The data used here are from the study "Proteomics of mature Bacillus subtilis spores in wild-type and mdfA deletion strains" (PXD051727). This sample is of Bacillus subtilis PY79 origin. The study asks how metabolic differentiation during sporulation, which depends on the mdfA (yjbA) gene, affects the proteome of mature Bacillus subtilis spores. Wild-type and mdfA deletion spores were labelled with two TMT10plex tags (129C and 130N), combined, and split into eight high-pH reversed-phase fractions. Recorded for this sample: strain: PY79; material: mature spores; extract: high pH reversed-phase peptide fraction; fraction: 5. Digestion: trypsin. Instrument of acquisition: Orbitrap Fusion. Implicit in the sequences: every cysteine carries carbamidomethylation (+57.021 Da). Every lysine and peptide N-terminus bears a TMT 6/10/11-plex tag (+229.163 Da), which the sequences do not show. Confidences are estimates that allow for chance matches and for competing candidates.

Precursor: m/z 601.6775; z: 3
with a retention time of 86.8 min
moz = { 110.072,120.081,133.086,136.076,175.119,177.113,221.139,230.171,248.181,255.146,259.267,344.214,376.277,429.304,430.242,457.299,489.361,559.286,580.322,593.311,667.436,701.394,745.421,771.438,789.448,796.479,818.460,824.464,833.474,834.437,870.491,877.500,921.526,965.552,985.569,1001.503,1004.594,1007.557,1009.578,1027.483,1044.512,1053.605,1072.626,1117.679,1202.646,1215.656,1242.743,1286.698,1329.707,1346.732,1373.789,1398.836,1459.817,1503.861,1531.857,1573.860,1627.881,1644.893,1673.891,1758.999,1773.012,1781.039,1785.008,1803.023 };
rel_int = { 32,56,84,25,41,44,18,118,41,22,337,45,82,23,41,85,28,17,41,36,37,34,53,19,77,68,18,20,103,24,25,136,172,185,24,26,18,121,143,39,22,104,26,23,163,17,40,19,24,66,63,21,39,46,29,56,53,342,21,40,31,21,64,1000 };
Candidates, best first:
1. NLPLELTLVEASPR and a sodium ion in place of a proton (+21.982 Da), position not fixed by the fragments (confidence 0.40)
2. another sequence or form (confidence 0.60)
Assignments: 175.12 -> y1; 230.17 -> intact tag; 255.15 -> y2-NH3; 344.21 -> b1; 429.30 -> a2; 430.24 -> y4; 457.30 -> b2; 559.29 -> y5; 667.44 -> b4; 771.44 -> y7; 818.46 -> b5; 985.57 -> y9; 1329.71 -> y12-NH3; 1346.73 -> y12; 1373.79 -> b10; 1459.82 -> y13; 1503.86 -> a12; 1531.86 -> b12; 1803.02 -> parent